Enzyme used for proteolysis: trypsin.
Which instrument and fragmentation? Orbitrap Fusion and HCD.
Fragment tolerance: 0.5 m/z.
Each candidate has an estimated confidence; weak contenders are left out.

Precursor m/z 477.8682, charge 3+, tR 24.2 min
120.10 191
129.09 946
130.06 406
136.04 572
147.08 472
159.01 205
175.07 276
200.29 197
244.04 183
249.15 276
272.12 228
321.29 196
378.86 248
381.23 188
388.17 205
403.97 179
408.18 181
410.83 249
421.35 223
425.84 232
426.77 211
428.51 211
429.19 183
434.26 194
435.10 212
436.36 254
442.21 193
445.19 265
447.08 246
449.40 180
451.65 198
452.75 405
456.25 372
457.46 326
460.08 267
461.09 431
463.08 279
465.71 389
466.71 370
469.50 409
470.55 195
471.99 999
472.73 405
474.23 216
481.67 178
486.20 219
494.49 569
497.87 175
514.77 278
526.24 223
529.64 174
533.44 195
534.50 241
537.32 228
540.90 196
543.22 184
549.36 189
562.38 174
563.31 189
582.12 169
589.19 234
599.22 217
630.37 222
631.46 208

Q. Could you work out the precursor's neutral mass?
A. Neutral mass = 3 × (m/z − 1.00728) = 1430.583 Da.

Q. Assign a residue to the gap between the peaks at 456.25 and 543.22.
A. Measured gap 86.97 versus residue mass 87.03: a match to serine (S).

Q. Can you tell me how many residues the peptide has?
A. 13 residues long.

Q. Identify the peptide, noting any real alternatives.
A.
* EGEEHGYSSGHSR [0.98]

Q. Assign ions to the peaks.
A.
| m/z | ion |
|---|---|
| 136.04 | immonium Y |
| 175.07 | y(1) |
| 425.84 | y(8)++ |
| 445.19 | b(4) or b(8)++ |
| 456.25 | y(4) |
| 471.99 | p-H2O+++ |
| 494.49 | y(9)++ |
| 543.22 | y(5) |
| 582.12 | b(5) |
| 630.37 | y(6) |

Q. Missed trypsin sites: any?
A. Zero missed sites.

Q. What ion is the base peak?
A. m/z 471.99 corresponds to p-H2O+++, i.e. the whole peptide after loss of water.

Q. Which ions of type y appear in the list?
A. y1, y4, y5, y6, y8 and y9.

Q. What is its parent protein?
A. Filaggrin-2 (FLG2, Q5D862), residues 136 to 148.